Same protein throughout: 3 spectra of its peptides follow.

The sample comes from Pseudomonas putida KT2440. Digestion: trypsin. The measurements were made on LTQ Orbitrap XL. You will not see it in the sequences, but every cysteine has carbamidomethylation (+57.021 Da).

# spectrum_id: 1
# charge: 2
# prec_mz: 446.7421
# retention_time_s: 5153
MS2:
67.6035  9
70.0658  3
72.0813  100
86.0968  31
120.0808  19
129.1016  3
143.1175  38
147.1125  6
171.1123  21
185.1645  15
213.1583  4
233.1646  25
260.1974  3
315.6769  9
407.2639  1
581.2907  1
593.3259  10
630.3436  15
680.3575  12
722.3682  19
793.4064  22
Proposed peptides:
- VAEGEFLK [high]
Interpreted peaks: 72.0813 imm. V, 86.0968 imm. L/I, 120.0808 imm. F, 129.1016 y1-H2O, 143.1175 a2, 147.1125 y1, 171.1123 b2, 260.1974 y2, 407.2639 y3, 593.3259 y5, 722.3682 y6, 793.4064 y7

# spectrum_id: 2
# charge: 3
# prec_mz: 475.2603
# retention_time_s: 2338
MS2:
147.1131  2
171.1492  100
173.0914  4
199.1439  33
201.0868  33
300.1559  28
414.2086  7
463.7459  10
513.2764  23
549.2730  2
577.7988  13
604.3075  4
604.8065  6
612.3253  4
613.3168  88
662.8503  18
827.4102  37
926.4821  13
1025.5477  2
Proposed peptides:
- VVAEVVSQGRHDK [high]
Interpreted peaks: 147.1131 y1, 171.1492 a2, 173.0914 int. AE-CO, 199.1439 b2, 201.0868 int. AE, 300.1559 int. VAE, 414.2086 y7++, 463.7459 y8++, 513.2764 y9++, 577.7988 y10++, 604.3075 y11-H2O++, 604.8065 y11-NH3++, 612.3253 y5, 613.3168 y11++, 662.8503 y12++, 827.4102 y7, 926.4821 y8, 1025.5477 y9

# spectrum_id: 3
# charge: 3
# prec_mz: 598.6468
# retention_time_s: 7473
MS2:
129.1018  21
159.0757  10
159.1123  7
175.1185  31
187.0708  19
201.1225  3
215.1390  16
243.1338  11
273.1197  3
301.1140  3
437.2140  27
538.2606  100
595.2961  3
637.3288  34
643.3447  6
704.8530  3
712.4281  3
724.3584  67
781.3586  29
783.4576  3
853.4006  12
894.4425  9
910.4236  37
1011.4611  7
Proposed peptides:
- IEKLEVATGESVTFDR [high]
Interpreted peaks: 159.0757 int. TG, 175.1185 y1, 187.0708 int. GE, 201.1225 int. VT, 215.1390 a2, 243.1338 b2, 273.1197 y2-NH3, 437.2140 y3, 538.2606 y4, 637.3288 y5, 712.4281 b6, 724.3584 y6, 783.4576 b7, 853.4006 y7, 910.4236 y8, 1011.4611 y9

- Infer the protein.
  Large ribosomal subunit protein bL21 (rplU, Q88Q10).

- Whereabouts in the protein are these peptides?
  VAEGEFLK (15-22), IEKLEVATGESVTFDR (23-38), VVAEVVSQGRHDK (60-72).

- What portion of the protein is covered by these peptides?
  37 out of 104 residues (36%).